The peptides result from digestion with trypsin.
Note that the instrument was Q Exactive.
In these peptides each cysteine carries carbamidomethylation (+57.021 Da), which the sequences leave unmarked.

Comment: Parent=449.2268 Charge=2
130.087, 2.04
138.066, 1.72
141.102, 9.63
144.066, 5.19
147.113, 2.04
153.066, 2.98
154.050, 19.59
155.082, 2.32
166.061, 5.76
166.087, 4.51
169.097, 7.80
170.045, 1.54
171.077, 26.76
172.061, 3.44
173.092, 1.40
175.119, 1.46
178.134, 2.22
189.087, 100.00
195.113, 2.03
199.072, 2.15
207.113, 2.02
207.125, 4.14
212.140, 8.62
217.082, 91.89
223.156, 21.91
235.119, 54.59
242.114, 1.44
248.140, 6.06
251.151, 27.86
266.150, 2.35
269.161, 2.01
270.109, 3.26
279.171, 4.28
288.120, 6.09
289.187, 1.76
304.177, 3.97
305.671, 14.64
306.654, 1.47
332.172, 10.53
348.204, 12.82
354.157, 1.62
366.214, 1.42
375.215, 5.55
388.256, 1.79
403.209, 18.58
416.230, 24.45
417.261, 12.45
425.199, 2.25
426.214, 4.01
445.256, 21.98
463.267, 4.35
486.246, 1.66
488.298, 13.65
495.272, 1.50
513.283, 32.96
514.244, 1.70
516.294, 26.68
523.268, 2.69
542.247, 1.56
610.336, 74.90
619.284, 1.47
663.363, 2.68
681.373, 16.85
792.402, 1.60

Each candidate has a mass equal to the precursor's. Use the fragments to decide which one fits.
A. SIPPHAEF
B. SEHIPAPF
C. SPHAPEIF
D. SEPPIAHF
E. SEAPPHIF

The answer is E. b and y ions matched: 1 for A, 3 for B, 3 for C, 3 for D and 10 for E.

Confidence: firm
Peak identities: y1 166.09; y2 279.17; y3 416.23; y4 513.28; y5 610.34; y5^2 305.67; y6 681.37; b2 217.08; b3 288.12; b6 619.28; y4-H2O 495.27; y7-H2O 792.40; b2-H2O 199.07; b3-H2O 270.11; a2 189.09; internal-AP-CO 141.10; internal-AP 169.10; internal-PP 195.11; internal-PH-CO 207.13; internal-HI-CO 223.16; internal-PH 235.12; internal-HI 251.15; internal-APP 266.15; internal-PPH 332.17; internal-PHI 348.20; internal-APPH 403.21; internal-PPHI 445.26